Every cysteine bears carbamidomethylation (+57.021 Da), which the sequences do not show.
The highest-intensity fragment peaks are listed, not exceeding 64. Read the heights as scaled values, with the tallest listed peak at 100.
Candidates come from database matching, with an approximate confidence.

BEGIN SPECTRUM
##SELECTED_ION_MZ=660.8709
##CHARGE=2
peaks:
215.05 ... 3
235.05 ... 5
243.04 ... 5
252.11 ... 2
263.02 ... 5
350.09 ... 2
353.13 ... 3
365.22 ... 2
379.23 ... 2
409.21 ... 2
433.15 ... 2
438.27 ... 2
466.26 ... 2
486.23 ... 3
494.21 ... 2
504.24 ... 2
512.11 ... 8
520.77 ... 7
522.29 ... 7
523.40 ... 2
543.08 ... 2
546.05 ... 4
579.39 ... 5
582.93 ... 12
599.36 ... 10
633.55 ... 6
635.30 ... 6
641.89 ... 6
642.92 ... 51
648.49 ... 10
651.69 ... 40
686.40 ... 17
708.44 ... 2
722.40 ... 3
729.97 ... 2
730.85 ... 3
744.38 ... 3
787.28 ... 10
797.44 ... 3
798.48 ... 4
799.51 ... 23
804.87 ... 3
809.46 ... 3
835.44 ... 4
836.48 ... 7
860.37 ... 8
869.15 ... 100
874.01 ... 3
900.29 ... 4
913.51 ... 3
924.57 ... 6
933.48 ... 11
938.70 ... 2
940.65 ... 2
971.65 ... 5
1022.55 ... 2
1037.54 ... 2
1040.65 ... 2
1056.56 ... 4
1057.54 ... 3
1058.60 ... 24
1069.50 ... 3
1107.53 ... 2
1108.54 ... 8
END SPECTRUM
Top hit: VYSTALSSFLTK(+4.03) (0.99)
Modifications: a SILAC label on K12; Chemical formula: C61H93[2H]4N13O19; Mass error: -0.2 ppm; Share of listed intensity explained: 32%; Cleavages seen: 8 of 11; Residues whose order the peaks leave open: V1-Y2, T4-A5, T11-K12
Annotated peaks: 651.69 p-H2O 2+, 1058.60 y10, 799.51 y7, 686.40 y6, 599.36 y5, 522.29 b5, 635.30 b6, 263.02 b2, 971.65 y9, 809.46 b8, 722.40 b7, 1069.50 b10, 523.40 b5 iso1, 504.24 b5-H2O, 494.21 a5, 433.15 b4-H2O, 252.11 y2, 365.22 y3

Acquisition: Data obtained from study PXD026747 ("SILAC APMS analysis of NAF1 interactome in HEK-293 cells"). Species: Homo sapiens. Affinity purification of GFP-tagged H/ACA RNP proteins (NAF1, NHP2, GAR1) from inducible HEK293 cells with SILAC labelling against control cells without the tagged protein. The aim is to map the interactome and the assembly intermediates of box H/ACA RNPs. Recorded for this sample: strain: Flp-In T-REx 293; material: cells; time: 3 h induction. The protein sample was treated with trypsin for digestion. Acquired on LTQ Orbitrap Elite. The fragment scans are low resolution (about ±0.5 m/z).